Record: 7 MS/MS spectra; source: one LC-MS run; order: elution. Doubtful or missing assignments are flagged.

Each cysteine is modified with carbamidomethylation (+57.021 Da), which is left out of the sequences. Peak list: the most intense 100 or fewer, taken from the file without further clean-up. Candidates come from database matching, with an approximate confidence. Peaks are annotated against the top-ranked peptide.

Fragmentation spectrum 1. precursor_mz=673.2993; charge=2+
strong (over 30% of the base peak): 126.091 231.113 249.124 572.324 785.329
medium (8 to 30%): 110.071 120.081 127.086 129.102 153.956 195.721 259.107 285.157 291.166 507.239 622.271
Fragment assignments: 120.081 is immonium F; 126.091 is immonium K(ac)-NH3; 129.102 is y1-H2O; 249.124 is a2; 259.107 is b2-H2O; 291.166 is y3; 507.239 is y5; 622.271 is y6; 785.329 is y7
Rank 1: EFNK[+42.0106]YDTDGSK (90%)

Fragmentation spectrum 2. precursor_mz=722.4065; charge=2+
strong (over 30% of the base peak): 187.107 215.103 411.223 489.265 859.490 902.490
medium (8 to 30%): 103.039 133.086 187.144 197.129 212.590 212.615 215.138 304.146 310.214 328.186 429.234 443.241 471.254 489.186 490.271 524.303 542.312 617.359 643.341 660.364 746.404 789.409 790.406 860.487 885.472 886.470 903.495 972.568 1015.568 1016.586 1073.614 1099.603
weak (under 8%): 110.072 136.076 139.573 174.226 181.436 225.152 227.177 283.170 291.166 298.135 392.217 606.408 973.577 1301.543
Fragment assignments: 187.107 is a2; 187.144 is int(TL-CO); 197.129 is int(TL-H2O); 215.103 is b2; 215.138 is int(TL); 227.177 is int(LL); 298.135 is b3-H2O; 411.223 is b4-H2O; 429.234 is b4; 443.241 is y7-NH3++; 524.303 is b5-H2O; 542.312 is b5; 643.341 is y5-NH3; 660.364 is y5; 885.472 is y7-NH3; 902.490 is y7; 903.495 is y7 isotope; 1015.568 is y8; 1099.603 is b10
Rank 1: DVTLLELSVEK[+42.0106]R (80%)

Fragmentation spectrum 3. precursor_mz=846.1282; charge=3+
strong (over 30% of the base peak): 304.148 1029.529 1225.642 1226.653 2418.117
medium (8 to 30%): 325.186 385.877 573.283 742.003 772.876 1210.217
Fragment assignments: 573.283 is b5; 1029.529 is y9; 1225.642 is y11; 1226.653 is y11 isotope
Rank 1: SLKDEDVLQK[+42.0106]LPVGTTATLYFR (40%); SLK[+42.0106]DEDVLQKLPVGTTATLYFR (20%)

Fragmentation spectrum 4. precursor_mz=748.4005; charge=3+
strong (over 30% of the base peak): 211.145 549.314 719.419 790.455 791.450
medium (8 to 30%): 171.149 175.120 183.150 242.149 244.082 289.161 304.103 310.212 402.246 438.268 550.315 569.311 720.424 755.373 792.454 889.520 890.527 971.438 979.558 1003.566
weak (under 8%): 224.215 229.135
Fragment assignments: 171.149 is a2; 175.120 is y1; 183.150 is int(PL-CO); 211.145 is int(PL); 242.149 is int(AK[+42.0106]); 289.161 is y2; 310.212 is int(VPL); 402.246 is y3; 438.268 is int(PLVQ); 549.314 is y4; 550.315 is y4 isotope; 569.311 is int(PLVQM); 719.419 is y5; 720.424 is y5 isotope; 790.455 is y6; 889.520 is y7; 890.527 is y7 isotope; 1003.566 is y8
Rank 1: VVPLVQMGETDANVAK[+42.0106]FLNR (90%)

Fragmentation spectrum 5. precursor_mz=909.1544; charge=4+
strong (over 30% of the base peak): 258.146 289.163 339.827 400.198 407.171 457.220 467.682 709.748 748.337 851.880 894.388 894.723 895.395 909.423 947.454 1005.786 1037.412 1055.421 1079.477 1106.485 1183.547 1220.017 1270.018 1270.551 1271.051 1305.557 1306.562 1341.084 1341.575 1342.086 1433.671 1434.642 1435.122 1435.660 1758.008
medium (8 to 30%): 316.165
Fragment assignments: 258.146 is int(SVA); 289.163 is y2; 400.198 is b3; 407.171 is int(WGY); 457.220 is b4; 748.337 is y6; 894.388 is y24+++; 894.723 is y24+++ isotope; 895.395 is y7; 1037.412 is y17++; 1055.421 is y8; 1270.018 is y22++; 1305.557 is y23++; 1341.084 is y24++; 1341.575 is y24++ isotope; 1342.086 is y24++ 2nd isotope; 1434.642 is b26-H2O++; 1435.122 is b26-NH3++
Rank 1: NVWGYFSVAATGGLHEFADSQFGHCFSWGENR (90%)

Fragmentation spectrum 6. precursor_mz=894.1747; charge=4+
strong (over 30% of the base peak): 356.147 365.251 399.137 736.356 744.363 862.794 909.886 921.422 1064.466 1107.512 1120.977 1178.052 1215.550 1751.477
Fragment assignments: 356.147 is int(PEE); 736.356 is b6; 744.363 is y6; 921.422 is b8; 1064.466 is y17++; 1107.512 is b9; 1215.550 is y10
Rank 1: TDKDYLGQWLLIYFGFTHCPDVCPEELEK (60%)

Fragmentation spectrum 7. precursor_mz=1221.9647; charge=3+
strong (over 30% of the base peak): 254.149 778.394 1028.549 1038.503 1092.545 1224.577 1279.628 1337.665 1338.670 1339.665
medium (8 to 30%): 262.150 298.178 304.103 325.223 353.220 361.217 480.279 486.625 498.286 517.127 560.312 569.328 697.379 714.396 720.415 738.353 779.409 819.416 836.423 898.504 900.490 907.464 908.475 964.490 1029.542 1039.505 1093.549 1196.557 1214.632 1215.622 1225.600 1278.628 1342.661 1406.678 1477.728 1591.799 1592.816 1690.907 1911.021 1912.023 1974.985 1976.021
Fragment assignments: 254.149 is int(PGV); 262.150 is y2; 353.220 is int(PGVV); 361.217 is y3; 560.312 is y5; 569.328 is int(PLSSLA); 778.394 is y7; 836.423 is b8; 900.490 is y9-CH4SO; 907.464 is b9; 908.475 is b9 isotope; 964.490 is y9; 1028.549 is b20-H2O++; 1038.503 is b10; 1039.505 is b10 isotope; 1092.545 is y11; 1093.549 is y11 isotope; 1214.632 is y12-CH4SO; 1224.577 is b11; 1278.628 is y12; 1337.665 is b12; 1338.670 is b12 isotope; 1339.665 is b12 2nd isotope; 1406.678 is y13; 1477.728 is y14; 1974.985 is y19
Rank 1: ALEQGHTVAMWIPGVVPLSSLAQWGASVAM[+15.9949]QAVSR (90%)

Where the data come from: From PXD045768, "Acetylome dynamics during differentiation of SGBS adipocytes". The analysed material came from Homo sapiens. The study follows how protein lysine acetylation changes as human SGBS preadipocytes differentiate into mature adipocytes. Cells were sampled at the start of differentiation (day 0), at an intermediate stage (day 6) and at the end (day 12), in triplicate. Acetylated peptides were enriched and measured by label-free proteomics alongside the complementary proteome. Conditions of this sample: strain: SGBS; material: differentiating adipocytes (cells); treatment: adipogenic differentiation; extract: acetyl-lysine immunoaffinity enriched peptides. Peptides were generated by digestion with trypsin. Instrument used: Q Exactive HF.